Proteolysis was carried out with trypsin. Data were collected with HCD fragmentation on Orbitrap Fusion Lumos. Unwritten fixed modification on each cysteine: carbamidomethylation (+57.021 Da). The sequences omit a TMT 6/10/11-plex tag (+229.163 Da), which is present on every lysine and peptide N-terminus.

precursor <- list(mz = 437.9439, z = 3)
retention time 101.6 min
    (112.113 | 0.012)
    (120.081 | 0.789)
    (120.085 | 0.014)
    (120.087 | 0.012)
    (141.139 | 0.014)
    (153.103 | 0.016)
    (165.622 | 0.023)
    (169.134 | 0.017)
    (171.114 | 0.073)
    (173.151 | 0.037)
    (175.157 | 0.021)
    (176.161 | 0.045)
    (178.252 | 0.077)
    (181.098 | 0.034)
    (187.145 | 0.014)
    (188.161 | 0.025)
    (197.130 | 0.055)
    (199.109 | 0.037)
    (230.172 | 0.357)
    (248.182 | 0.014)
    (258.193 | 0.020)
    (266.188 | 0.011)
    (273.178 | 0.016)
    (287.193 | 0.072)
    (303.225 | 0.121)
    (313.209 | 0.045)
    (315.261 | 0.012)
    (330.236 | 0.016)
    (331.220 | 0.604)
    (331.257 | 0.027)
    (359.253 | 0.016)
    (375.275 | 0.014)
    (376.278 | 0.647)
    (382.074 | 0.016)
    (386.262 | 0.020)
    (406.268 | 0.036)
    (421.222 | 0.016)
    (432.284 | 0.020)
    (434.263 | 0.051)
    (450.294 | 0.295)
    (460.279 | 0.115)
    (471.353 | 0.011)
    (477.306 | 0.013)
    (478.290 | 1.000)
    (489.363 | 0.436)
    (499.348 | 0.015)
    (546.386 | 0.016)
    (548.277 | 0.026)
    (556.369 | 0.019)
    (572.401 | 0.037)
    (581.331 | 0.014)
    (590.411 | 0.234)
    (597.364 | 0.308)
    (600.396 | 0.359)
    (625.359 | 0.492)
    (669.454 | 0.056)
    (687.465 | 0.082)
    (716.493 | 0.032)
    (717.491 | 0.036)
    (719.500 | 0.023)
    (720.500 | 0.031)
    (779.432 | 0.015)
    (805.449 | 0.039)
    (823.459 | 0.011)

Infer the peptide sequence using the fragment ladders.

A neutral mass of 1310.810 Da follows from the precursor at m/z 437.9439 with charge 3+.

y series, reading in from the C-terminus, initial value water plus a proton (19.018):
y1 376.278: +357.260 = K(+229.16)
y2 489.363: +113.085 = L/I
y3 590.411: +101.048 = T
y4 687.465: +97.054 = P
End of the y ladder to MH+: 624.35 = a stretch that the mass alone does not identify

b ions read from the N-terminal end; the starting point is a proton (1.007):
b1 331.220: +330.213 = T with the terminal +229.16
b2 478.290: +147.070 = F
b3 625.359: +147.069 = F
b5 823.459: +198.100 = possibly P + T
The gap from the last b ion to the whole peptide (MH+, less water) is 470.35, which corresponds to possibly K(+229.16) + L/I

The peptide TFFPTLK is the match, with a theoretical mass of 1310.800 Da. The mass differences alone cannot distinguish L from I.

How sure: 99%
Labelled peaks:
- immonium F, 120.081
- int. PT-CO, 171.114
- int. PT-H2O, 181.098
- int. PT, 199.109
- tag ion, 230.172
- y_3-NH3^2, 287.193
- a_1, 303.225
- b_1, 331.220
- y_1-NH3, 359.253
- y_1, 376.278
- a_2, 450.294
- b_2-H2O, 460.279
- y_2-H2O, 471.353
- b_2, 478.290
- y_2, 489.363
- y_3-H2O, 572.401
- y_3, 590.411
- a_3, 597.364
- b_3, 625.359
- y_4-H2O, 669.454
- y_4, 687.465
- b_5-H2O, 805.449
- b_5, 823.459